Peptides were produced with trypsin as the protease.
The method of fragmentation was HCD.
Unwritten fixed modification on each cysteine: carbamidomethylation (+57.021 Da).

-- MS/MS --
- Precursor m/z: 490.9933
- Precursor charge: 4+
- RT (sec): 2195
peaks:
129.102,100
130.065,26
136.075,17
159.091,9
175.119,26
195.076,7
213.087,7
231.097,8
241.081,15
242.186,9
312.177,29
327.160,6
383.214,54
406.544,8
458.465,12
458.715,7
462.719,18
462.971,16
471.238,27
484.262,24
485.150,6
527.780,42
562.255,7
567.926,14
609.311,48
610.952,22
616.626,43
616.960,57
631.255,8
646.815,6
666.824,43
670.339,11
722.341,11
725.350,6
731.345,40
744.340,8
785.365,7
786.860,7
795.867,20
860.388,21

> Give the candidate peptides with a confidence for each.
IKEQ[+0.9840]EDYIRDWTAHR
Certainty: almost certain, 99%

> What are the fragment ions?
y14+++ M+1 616.96; y3 383.21; y9++ 609.31; y10++ 666.82; y14+++ 616.63; y8++ 527.78; y11++ 731.35; y2 312.18; y7++ 471.24; y1 175.12; y4 484.26; y13++ 860.39; y12++ 795.87; y14++++ 462.72; immonium Y 136.08; y14++++ M+1 462.97; y11-H2O++ 722.34; y5 670.34; b2 242.19; immonium W 159.09; b6 744.34; y9+++ 406.54; y12-H2O++ 786.86; y6 785.37; y5-NH3++ 327.16